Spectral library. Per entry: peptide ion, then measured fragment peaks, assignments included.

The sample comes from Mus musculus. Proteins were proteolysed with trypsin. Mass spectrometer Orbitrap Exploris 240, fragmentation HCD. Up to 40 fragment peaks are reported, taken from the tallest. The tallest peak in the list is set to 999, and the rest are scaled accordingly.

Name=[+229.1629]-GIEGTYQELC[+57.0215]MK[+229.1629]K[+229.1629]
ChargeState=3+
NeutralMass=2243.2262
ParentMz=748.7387
110.070   117
136.074   344 (Y immonium)
188.157   113
228.103   78
230.166   999 (cleaved tag)
248.176   116
287.187   276 (b1)
292.124   76 (int(YQ))
372.275   204 (a2)
376.270   452 (y1)
400.269   242 (b2)
512.797   137 (y4(2+))
529.310   393 (b3)
569.338   166 (y5(2+))
586.331   150 (b4)
659.383   194 (a5)
669.366   103 (b5-18)
687.376   443 (b5)
733.522   137 (y2)
743.065   78 (p-17(3+))
822.443   104 (a6)
850.437   267 (b6)
858.453   123 (y10(2+))
864.559   172 (y3)
867.463   124
935.471   85
978.494   252 (b7)
1024.588   263 (y4)
1035.032   96
1035.531   194
1043.542   336
1044.041   659
1079.537   78 (a8)
1107.534   249 (b8)
1137.675   114 (y5)
1220.615   160 (b9)
1266.714   135 (y6)
1394.766   88 (y7)
1928.952   114
1933.961   90
Posterior probability: 0.99

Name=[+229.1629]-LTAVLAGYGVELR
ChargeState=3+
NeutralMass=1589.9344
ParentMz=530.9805
120.079   118
136.074   438 (Y immonium)
158.090   78 (y1-17)
175.116   144 (y1)
193.094   92
215.135   77
228.100   96
229.115   63 (int(VE))
230.166   116 (cleaved tag)
268.089   172
278.109   56 (int(GYG))
286.098   209
287.102   230
288.198   150 (y2)
342.871   49
343.249   78 (b1)
376.270   66
389.707   44
444.294   108 (b2)
472.310   50
487.337   77 (a3)
497.319   80 (b3-18)
515.331   655 (b3)
543.361   64
573.326   483 (y5)
579.647   42
586.405   145 (a4)
614.397   999 (b4)
664.496   50
727.480   225 (b5)
736.387   154 (y6)
793.405   302 (y7)
798.509   54 (b6)
855.538   77 (b7)
864.440   217 (y8)
977.522   72 (y9)
1003.597   48
1545.377   58
1562.200   49
Posterior probability: 0.99